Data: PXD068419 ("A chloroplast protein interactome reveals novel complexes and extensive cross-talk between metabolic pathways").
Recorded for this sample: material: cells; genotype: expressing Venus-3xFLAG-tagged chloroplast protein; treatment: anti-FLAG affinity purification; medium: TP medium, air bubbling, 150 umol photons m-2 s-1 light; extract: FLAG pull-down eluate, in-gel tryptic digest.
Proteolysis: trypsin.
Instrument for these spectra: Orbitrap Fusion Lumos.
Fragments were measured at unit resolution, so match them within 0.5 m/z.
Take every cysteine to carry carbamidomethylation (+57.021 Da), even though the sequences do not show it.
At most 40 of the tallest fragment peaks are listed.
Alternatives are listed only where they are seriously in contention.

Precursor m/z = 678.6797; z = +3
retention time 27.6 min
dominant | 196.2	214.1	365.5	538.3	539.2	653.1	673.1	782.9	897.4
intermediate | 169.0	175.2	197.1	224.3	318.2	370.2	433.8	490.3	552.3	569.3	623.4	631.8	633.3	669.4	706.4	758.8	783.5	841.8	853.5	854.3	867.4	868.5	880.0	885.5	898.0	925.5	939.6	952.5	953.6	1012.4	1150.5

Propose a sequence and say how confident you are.
QIIDSRGNPTVEADVYTR (0.99)

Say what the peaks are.
175.2  y1
538.3  y4
653.1  y5
853.5  y7
952.5  y8
1150.5  y10
633.3  y11 2+
782.9  y14 2+
897.4  y16 2+
880.0  b16 2+
706.4  y6-H2O
867.4  b8-NH3
214.1  a2
673.1  parent-H2O 3+
539.2  y4 iso1
868.5  b8-NH3 iso1

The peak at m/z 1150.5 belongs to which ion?
m/z 1150.5 is y10: the last 10 residues (PTVEADVYTR), charge 1+.

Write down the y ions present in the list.
y1, y4, y5, y7, y8, y10, y11, y14 and y16.

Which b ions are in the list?
b16.